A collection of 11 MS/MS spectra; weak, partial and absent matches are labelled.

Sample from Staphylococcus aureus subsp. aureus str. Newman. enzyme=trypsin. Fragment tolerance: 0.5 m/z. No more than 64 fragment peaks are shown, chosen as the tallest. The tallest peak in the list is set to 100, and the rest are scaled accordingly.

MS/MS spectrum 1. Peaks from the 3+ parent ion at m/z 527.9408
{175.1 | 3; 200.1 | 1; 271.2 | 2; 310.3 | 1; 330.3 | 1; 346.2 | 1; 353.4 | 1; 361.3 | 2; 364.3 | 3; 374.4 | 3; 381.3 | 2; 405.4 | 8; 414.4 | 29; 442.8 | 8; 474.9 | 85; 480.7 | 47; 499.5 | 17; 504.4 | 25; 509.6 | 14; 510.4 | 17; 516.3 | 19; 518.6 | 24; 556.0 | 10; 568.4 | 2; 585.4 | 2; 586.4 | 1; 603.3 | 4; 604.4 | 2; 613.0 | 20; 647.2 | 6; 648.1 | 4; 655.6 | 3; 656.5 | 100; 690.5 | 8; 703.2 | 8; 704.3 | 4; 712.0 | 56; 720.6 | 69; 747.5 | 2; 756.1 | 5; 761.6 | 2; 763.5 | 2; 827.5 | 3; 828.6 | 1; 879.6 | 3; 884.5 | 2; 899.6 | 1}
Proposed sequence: AAQSNLIH[Carbamidomethyl]SNKADR
Reliability: fairly high
Explained intensity: 50%
Matched peaks:
656.5	y(11)++
720.6	y(12)++
480.7	y(12)+++
504.4	y(13)+++
613.0	y(10)++
499.5	y(8)++
556.0	y(9)++
690.5	y(6)
442.8	y(7)++
756.1	y(13)++
603.3	y(5)
175.1	y(1)
271.2	b(3)
884.5	y(7)

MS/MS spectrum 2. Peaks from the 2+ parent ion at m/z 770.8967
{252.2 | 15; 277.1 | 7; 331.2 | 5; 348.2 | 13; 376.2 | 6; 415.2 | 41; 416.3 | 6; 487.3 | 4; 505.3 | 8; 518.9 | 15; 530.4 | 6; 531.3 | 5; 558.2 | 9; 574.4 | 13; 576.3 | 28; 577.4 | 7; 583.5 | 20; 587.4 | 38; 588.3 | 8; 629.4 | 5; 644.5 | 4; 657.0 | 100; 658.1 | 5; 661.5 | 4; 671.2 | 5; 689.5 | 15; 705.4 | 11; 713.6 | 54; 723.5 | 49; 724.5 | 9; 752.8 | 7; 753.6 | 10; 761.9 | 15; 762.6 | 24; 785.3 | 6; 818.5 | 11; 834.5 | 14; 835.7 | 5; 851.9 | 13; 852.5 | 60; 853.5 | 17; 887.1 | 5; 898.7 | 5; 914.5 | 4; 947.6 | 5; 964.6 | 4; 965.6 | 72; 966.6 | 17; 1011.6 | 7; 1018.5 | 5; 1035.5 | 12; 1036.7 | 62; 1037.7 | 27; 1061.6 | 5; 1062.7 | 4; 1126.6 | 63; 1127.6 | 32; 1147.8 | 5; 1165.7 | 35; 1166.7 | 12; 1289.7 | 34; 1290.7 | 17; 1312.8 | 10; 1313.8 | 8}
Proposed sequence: DLFEAIEK[Label:13C(6)15N(2)]GDYPK[Label:13C(6)15N(2)]
Reliability: high
Explained intensity: 88%
Matched peaks:
657.0	y(11)++
965.6	y(8)
1126.6	b(10)
1036.7	y(9)
852.5	y(7)
713.6	y(12)++
723.5	y(6)
415.2	y(3)
587.4	y(5)
1165.7	y(10)
1289.7	b(11)
1127.6	b(10) M+1
576.3	b(5)
1037.7	y(9) M+1
583.5	y(10)++
853.5	y(7) M+1
966.6	y(8) M+1
1290.7	b(11) M+1
689.5	b(6)
761.9	p-H2O++
252.2	y(2)
518.9	y(9)++
834.5	y(7)-H2O
574.4	y(10)-H2O++
348.2	a(3)
1166.7	y(10) M+1
705.4	y(6)-H2O
818.5	b(7)
1312.8	y(11)
558.2	b(5)-H2O
724.5	y(6) M+1
588.3	y(5) M+1
505.3	b(4)
1313.8	y(11) M+1
577.4	b(5) M+1
1011.6	b(9)
416.3	y(3) M+1
530.4	y(4)
376.2	b(3)
1147.8	y(10)-H2O
947.6	y(8)-H2O
1018.5	y(9)-H2O
835.7	y(7)-H2O M+1
487.3	b(4)-H2O
661.5	a(6)

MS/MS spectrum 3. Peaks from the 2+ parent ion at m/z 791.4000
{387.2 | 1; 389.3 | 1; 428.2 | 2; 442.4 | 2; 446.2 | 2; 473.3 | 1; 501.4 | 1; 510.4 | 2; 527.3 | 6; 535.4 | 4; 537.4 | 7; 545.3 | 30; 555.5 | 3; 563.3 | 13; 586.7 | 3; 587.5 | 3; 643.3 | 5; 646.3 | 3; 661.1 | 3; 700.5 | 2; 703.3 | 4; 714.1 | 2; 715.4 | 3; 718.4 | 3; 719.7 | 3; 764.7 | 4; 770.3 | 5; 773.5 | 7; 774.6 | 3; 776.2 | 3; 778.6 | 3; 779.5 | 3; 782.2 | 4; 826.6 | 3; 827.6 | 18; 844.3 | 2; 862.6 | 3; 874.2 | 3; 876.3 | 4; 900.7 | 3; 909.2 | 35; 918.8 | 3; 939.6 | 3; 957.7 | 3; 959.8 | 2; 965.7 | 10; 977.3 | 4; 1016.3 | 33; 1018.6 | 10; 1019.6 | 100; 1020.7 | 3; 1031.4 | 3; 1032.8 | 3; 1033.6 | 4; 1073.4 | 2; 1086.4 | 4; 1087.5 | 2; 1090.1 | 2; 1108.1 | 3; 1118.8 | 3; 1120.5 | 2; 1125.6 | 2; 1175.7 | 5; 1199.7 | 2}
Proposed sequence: TGTFGVPEFGTGFVR[Label:13C(6)15N(4)]
Reliability: low
Matched peaks:
1019.6	y(9)
545.3	b(6)-H2O
563.3	b(6)
965.7	a(10)
1175.7	y(11)
535.4	a(6)
1020.7	y(9) M+1
646.3	y(6)
1118.8	y(10)
446.2	b(5)-H2O
389.3	b(4)-H2O

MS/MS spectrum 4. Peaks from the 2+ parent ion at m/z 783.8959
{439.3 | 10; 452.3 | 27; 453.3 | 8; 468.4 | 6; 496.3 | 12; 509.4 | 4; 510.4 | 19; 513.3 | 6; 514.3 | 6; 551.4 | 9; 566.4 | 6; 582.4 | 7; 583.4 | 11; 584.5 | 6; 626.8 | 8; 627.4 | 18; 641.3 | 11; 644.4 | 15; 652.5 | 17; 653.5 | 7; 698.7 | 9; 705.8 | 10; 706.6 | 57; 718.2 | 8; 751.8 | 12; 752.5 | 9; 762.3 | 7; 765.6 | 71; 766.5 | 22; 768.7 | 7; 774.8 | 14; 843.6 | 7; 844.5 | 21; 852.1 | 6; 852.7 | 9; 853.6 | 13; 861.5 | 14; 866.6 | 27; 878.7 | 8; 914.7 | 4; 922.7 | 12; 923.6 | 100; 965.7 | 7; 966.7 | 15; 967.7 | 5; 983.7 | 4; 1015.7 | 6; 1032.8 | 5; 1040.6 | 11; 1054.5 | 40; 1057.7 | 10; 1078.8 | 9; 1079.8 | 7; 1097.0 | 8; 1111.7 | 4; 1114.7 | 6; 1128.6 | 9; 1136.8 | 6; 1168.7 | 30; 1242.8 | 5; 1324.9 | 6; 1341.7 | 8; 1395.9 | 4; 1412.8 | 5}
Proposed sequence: GIDLNMGC[Carbamidomethyl]PVANVAK[Label:13C(6)15N(2)]
Reliability: high
Explained intensity: 49%
Matched peaks:
923.6	y(9)
706.6	y(7)
1054.5	y(10)
1168.7	y(11)
866.6	y(8)
844.5	b(8)-NH3
510.4	y(5)
627.4	b(6)-NH3
644.4	b(6)
861.5	b(8)
496.3	b(5)-NH3
1040.6	b(10)-NH3
1057.7	b(10)
439.3	y(4)
1128.6	b(11)
1341.7	b(13)
843.6	b(8)-H2O
513.3	b(5)
1412.8	b(14)
1242.8	b(12)
1111.7	b(11)-NH3

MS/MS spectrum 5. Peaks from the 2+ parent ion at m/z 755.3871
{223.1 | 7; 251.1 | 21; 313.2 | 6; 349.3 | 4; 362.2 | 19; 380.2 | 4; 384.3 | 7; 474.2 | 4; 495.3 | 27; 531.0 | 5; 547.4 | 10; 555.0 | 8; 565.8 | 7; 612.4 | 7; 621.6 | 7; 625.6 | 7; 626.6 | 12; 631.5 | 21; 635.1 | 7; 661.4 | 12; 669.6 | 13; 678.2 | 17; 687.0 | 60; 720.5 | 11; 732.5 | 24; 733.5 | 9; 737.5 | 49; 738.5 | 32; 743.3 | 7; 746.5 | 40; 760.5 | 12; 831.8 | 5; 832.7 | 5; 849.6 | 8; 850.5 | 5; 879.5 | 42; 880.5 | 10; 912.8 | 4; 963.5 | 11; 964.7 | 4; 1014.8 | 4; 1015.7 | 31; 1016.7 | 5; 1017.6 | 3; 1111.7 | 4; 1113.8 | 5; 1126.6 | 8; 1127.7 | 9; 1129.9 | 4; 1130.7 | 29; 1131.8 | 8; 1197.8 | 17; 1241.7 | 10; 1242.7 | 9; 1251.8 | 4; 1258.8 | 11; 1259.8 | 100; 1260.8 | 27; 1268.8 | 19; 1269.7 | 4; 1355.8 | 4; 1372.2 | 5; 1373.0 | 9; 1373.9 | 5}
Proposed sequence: HIEDK[Label:13C(6)15N(2)]FANYAASK[Label:13C(6)15N(2)]
Reliability: high
Explained intensity: 72%
Matched peaks:
1259.8	y(11)
687.0	y(12)++
879.5	y(8)
746.5	p-H2O++
1015.7	y(9)
1130.7	y(10)
1260.8	y(11) M+1
495.3	b(4)
732.5	y(7)
631.5	b(5)
251.1	b(2)
362.2	b(3)-H2O
1268.8	b(11)
678.2	y(12)-H2O++
1197.8	b(10)
661.4	y(6)
760.5	b(6)-H2O
963.5	b(8)
880.5	y(8) M+1
1241.7	y(11)-H2O
547.4	y(5)
1373.0	y(12)
733.5	y(7) M+1
849.6	b(7)
1126.6	b(9)
1131.8	y(10) M+1
384.3	y(4)
565.8	y(10)++
313.2	y(3)
850.5	b(7) M+1
1373.9	y(12) M+1
1016.7	y(9) M+1
1251.8	b(11)-NH3
964.7	b(8) M+1
1269.7	b(11) M+1
380.2	b(3)

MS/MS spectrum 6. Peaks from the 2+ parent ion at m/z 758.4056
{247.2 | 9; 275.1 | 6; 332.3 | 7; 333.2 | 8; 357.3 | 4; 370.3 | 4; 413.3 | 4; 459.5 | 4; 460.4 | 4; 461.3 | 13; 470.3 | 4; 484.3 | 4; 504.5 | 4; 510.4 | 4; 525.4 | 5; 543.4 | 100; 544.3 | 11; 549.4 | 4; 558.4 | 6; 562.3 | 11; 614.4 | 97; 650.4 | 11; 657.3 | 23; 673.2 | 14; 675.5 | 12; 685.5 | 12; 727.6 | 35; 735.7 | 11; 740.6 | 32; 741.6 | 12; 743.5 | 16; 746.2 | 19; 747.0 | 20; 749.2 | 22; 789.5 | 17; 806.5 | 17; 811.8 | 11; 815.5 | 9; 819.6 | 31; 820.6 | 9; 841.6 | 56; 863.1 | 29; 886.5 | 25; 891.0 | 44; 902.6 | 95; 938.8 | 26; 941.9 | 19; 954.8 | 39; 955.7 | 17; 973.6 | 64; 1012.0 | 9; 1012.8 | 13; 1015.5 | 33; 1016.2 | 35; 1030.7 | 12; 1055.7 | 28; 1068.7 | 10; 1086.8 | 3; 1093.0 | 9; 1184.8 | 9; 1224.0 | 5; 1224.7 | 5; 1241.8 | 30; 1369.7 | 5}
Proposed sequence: [Delta:H(2)C(2)]-TFGETLNIAPIDAK
Reliability: fairly high
Explained intensity: 55%
Matched peaks:
543.4	y(5)
614.4	y(6)
902.6	b(8)
973.6	b(9)
841.6	y(8)
954.8	y(9)
727.6	y(7)
1241.8	y(12)
1055.7	y(10)
657.3	b(6)-H2O
955.7	y(9) M+1
789.5	b(7)
461.3	b(4)
675.5	b(6)
562.3	b(5)
1184.8	y(11)
247.2	a(2)
333.2	y(3)
332.3	b(3)
275.1	b(2)
525.4	y(5)-H2O
1369.7	b(13)
1224.7	y(12)-NH3

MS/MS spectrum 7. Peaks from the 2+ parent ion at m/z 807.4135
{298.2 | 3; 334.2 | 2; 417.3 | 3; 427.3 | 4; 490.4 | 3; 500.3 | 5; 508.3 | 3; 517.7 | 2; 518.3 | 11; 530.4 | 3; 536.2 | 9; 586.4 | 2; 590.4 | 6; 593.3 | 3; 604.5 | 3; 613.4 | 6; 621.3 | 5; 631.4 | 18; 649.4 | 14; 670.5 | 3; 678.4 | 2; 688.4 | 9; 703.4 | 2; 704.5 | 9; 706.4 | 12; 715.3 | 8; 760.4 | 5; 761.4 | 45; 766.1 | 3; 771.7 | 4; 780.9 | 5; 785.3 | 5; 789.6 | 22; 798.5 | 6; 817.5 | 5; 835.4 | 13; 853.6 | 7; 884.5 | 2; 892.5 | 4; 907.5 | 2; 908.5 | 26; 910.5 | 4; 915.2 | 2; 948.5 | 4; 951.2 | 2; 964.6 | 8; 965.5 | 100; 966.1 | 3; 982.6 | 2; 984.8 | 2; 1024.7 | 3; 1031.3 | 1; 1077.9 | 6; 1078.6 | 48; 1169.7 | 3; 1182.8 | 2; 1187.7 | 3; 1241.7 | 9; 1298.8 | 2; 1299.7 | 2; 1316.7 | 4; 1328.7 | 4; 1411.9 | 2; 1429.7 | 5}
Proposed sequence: ALTSYLGFGNYELR[Label:13C(6)15N(4)]
Reliability: high
Explained intensity: 73%
Matched peaks:
965.5	y(8)
1078.6	y(9)
761.4	y(6)
908.5	y(7)
631.4	b(6)-H2O
649.4	b(6)
835.4	b(8)-H2O
706.4	b(7)
518.3	b(5)-H2O
704.5	y(5)
688.4	b(7)-H2O
536.2	b(5)
1241.7	y(10)
853.6	b(8)
590.4	y(4)
798.5	p-H2O++
948.5	y(8)-NH3
1328.7	y(11)
1316.7	b(12)
910.5	b(9)
427.3	y(3)
892.5	b(9)-H2O
1024.7	b(10)
1169.7	b(11)-H2O
1187.7	b(11)
298.2	y(2)
508.3	a(5)

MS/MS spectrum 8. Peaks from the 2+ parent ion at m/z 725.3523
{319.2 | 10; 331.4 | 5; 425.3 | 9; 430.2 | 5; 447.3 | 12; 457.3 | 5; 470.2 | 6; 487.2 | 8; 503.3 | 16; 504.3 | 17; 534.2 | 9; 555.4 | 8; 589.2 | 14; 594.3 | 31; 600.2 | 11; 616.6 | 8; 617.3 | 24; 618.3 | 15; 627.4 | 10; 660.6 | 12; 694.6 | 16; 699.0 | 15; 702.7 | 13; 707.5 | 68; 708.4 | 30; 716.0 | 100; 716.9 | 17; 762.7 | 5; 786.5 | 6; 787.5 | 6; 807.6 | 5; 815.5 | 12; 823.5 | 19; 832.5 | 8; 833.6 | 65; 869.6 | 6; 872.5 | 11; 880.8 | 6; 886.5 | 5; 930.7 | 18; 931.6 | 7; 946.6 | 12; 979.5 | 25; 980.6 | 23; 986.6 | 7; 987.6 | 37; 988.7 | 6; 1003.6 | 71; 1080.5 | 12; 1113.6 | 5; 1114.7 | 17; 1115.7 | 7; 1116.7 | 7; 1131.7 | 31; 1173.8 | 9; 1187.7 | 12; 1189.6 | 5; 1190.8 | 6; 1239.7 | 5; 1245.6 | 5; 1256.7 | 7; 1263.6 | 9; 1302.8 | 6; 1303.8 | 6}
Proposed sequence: [Carbamidomethyl]-FNQGINTDGDALK
Reliability: medium
Matched peaks:
716.0	p-H2O++
1003.6	y(10)
833.6	y(8)
1131.7	y(11)
617.3	b(5)
504.3	b(4)
503.3	y(5)
618.3	y(6)
447.3	b(3)
946.6	y(9)
319.2	b(2)
487.2	b(4)-NH3
832.5	b(7)
430.2	b(3)-NH3
1113.6	y(11)-H2O
1245.6	y(12)
331.4	y(3)

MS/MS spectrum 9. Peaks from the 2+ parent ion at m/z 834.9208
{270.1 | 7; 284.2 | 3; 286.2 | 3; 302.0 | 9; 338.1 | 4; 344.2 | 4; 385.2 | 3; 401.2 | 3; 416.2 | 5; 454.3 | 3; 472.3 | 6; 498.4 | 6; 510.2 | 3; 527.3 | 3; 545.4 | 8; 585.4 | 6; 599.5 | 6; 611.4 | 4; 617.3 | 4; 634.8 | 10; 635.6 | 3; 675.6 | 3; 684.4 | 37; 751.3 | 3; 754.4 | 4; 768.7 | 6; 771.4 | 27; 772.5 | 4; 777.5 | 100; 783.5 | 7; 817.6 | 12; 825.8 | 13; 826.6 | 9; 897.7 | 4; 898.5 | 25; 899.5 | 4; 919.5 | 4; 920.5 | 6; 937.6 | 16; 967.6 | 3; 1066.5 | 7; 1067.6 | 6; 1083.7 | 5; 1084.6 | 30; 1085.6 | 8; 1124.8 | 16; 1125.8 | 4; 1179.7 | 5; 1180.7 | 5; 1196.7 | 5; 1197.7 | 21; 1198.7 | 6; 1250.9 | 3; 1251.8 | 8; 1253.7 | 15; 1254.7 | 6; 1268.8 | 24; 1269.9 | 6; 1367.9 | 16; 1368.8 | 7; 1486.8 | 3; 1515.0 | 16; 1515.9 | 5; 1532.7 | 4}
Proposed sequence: DGEVALFR[Label:13C(6)15N(4)]PEENFK[Label:13C(6)15N(2)]
Reliability: high
Explained intensity: 81%
Matched peaks:
777.5	y(13)++
684.4	y(11)++ or b(12)++
1084.6	y(8)
771.4	y(6)
898.5	b(8)
1268.8	y(10)
1197.7	y(9)
937.6	y(7)
1515.0	b(13)
1367.9	y(11)
1124.8	b(10)
1253.7	b(11)
825.8	p-H2O++
634.8	y(10)++
302.0	b(3)
545.4	y(4)
1251.8	y(10)-NH3
1085.6	y(8) M+1
1368.8	y(11) M+1
1254.7	b(11) M+1
599.5	y(9)++
920.5	y(7)-NH3
1198.7	y(9) M+1
1269.9	y(10) M+1
585.4	b(6)
472.3	b(5)
416.2	y(3)
1515.9	b(13) M+1
1179.7	y(9)-H2O
772.5	y(6) M+1
919.5	y(7)-H2O
754.4	y(6)-NH3
1125.8	b(10) M+1
899.5	b(8) M+1
1486.8	a(13)
284.2	b(3)-H2O
401.2	b(4)
454.3	b(5)-H2O
967.6	a(9)
527.3	y(4)-H2O

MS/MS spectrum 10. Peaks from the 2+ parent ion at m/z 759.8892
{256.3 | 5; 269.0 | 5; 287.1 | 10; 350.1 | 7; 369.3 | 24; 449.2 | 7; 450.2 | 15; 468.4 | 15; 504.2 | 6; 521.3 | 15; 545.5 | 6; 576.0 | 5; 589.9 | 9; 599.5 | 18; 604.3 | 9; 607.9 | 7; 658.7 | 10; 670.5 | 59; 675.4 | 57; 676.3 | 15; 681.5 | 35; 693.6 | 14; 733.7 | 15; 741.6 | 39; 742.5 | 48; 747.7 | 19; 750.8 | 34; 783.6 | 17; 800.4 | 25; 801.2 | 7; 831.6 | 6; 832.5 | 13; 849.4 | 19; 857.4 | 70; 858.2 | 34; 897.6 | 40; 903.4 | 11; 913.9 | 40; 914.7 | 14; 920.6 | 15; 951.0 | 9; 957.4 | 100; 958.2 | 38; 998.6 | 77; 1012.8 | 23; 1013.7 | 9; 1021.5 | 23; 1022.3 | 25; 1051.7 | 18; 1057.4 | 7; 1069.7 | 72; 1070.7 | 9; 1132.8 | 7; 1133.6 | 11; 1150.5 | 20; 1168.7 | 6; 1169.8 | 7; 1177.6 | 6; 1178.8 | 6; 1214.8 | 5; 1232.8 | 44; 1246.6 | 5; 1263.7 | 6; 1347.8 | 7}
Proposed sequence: NGDYATNIAMVLTK[Label:13C(6)15N(2)]
Reliability: high
Explained intensity: 43%
Matched peaks:
998.6	y(9)
1069.7	y(10)
670.5	y(6)
1232.8	y(11)
897.6	y(8)
750.8	p-H2O++
369.3	y(3)
1150.5	b(11)
849.4	b(8)
599.5	y(5)
783.6	y(7)
450.2	b(4)
521.3	b(5)
468.4	y(4)
920.6	b(9)
1133.6	b(11)-NH3
903.4	b(9)-NH3
287.1	b(3)
1070.7	y(10) M+1
604.3	b(6)-H2O
1347.8	y(12)
607.9	y(11)-H2O++
449.2	y(8)++
1263.7	b(12)
504.2	b(5)-NH3
1214.8	y(11)-H2O
256.3	y(2)
1246.6	b(12)-NH3
269.0	b(3)-H2O

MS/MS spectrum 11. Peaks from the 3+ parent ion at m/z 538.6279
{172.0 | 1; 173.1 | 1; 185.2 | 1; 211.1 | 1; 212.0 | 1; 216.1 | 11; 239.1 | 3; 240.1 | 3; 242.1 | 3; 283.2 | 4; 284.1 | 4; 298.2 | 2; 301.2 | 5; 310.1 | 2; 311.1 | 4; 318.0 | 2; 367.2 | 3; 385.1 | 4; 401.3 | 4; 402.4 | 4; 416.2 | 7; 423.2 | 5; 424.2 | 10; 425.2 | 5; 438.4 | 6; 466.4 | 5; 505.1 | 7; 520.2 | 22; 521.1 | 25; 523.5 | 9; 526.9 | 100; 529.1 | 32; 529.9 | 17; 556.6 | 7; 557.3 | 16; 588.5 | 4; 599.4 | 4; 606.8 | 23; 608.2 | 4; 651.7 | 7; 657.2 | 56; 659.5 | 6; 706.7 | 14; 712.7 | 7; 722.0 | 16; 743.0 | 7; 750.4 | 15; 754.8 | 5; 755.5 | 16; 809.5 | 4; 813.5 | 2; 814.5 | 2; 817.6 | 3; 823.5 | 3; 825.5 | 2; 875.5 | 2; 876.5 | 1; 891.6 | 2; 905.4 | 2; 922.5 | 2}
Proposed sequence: NGETVEIEIDK[Label:13C(6)15N(2)]GK[Label:13C(6)15N(2)]R[Label:13C(6)15N(4)]
Reliability: high
Explained intensity: 25%
Matched peaks:
657.2	y(11)++
606.8	y(10)++
557.3	y(9)++
722.0	y(12)++
750.4	y(13)++
301.2	b(3)
385.1	b(4)-NH3
283.2	b(3)-H2O